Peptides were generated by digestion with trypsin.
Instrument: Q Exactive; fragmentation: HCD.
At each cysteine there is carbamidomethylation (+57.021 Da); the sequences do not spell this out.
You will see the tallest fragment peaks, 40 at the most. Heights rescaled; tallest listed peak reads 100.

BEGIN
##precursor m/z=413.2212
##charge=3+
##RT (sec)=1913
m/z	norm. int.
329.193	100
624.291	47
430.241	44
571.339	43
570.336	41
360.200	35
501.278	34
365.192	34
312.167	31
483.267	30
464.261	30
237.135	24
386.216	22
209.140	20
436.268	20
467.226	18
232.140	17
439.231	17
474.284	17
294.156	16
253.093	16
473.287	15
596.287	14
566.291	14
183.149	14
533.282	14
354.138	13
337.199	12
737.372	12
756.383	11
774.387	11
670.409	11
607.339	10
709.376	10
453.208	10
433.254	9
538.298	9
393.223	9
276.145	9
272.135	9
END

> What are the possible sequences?
AGVHVCIATPGR
Certainty: very strong

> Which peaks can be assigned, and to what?
y3 at 329.193, b6 at 624.291, y4 at 430.241, y5 at 501.278, b4 at 365.192, y3-NH3 at 312.167, y5-H2O at 483.267, b5 at 464.261, internal VH at 237.135, internal VH-CO at 209.140, a5 at 436.268, y2 at 232.140, internal GVH at 294.156, a4 at 337.199, b7 at 737.372, y7-H2O at 756.383, y7 at 774.387, a7 at 709.376, internal GVHV at 393.223

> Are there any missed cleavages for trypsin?
No site was missed.

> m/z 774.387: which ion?
At m/z 774.387 the ion is y7, which denotes the last 7 residues (CIATPGR), charge 1+.

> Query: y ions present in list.
y2, y3, y4, y5 and y7.

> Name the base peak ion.
Assignment for m/z 329.193: y3, i.e. the last 3 residues (PGR), charge 1+.